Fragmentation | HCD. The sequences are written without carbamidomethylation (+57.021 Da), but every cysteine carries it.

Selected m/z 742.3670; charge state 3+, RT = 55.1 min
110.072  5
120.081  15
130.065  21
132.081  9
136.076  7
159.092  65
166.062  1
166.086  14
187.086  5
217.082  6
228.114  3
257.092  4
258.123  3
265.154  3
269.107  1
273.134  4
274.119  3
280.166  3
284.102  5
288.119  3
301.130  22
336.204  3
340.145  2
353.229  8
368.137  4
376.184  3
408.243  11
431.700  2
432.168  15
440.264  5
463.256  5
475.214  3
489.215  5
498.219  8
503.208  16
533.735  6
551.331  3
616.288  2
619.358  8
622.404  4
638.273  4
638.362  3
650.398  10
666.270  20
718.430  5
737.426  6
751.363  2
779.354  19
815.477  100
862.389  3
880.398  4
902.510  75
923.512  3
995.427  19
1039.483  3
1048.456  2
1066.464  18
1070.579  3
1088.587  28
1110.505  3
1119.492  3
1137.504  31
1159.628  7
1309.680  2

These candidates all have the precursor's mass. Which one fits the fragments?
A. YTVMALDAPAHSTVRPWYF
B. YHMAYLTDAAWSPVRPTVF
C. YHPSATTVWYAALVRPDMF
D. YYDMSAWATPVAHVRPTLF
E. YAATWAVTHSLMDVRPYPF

It is B, YHMAYLTDAAWSPVRPTVF. Count of matched b and y ions: 1 for A, 21 for B, 2 for C, 2 for D and 1 for E.

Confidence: confident
What each peak is:
110.07,immonium H
120.08,immonium F
136.08,immonium Y
159.09,immonium W
166.09,y1
217.08,int(TD)
258.12,int(AW)
265.15,y2
269.11,int(HM)
273.13,a2
274.12,int(WS)
288.12,int(TDA)
301.13,b2
340.15,int(HMA)
353.23,int(PVR)
408.24,y7^2
431.70,b7-H2O^2
432.17,b3
440.26,int(SPVR)
463.26,y4
475.21,a4
489.22,b8-H2O^2
498.22,b8^2
503.21,b4
533.74,b9^2
551.33,int(PVRPT)
619.36,y5
638.27,a5
650.40,int(PVRPTV)
666.27,b5
718.43,y6
751.36,a6
779.35,b6
815.48,y7
862.39,b7-H2O
880.40,b7
902.51,y8
995.43,b8
1048.46,b9-H2O
1066.46,b9
1070.58,y9-H2O
1088.59,y9
1119.49,b10-H2O
1137.50,b10
1159.63,y10